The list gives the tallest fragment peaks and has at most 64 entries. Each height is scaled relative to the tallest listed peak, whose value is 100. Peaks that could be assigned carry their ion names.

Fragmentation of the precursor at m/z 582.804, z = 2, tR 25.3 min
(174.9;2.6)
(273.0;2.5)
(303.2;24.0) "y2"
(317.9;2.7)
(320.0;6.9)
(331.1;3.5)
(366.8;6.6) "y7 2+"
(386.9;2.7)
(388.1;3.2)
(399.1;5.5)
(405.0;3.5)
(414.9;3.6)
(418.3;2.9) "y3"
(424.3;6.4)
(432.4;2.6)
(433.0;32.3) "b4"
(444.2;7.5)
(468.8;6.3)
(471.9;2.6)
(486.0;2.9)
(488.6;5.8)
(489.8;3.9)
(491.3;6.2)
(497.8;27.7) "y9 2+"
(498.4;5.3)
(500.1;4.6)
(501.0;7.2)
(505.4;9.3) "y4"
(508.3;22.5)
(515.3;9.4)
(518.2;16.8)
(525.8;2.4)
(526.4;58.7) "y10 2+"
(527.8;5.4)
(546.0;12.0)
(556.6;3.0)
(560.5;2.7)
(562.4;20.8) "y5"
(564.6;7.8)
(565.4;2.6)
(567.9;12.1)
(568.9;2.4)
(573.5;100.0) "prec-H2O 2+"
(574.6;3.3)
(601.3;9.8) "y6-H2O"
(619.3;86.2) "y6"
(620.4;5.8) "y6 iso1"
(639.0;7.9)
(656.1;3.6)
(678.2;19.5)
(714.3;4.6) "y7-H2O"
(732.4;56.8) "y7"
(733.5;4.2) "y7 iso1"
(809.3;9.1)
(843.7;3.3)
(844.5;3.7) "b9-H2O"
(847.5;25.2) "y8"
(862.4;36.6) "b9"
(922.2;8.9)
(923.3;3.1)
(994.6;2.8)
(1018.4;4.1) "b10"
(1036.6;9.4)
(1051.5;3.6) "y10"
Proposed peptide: IGFDLGGSDRK, 0.99
Modifications: none; Calculated monoisotopic mass: 1163.5935 Da; Explained intensity: 66%; Bond coverage: 10 of 10; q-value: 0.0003; From protein: ROK family protein (Amuc_0590, B2UPF0); Residues: 154-164; Residues whose order the peaks leave open: none

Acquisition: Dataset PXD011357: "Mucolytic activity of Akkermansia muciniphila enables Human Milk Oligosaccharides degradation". Species of origin: Akkermansia muciniphila ATCC BAA-835. Cell pellets lysed in SDS/DTT buffer by sonication; 40 µg protein run on a Bis-Tris gel, each lane cut into 3 slices, in-gel trypsin digestion; nLC-MS/MS on LTQ-Orbitrap XL, MaxQuant label-free quantification. Sample details: strain: Muc T (ATCC BAA-835); material: cells; genotype: wild type; medium: basal medium with 0.5% purified mucin; time: 15 h. Peptides were generated by digestion with trypsin. Peptide fragmentation: CID. MS2 resolution: low (0.5 m/z tolerance).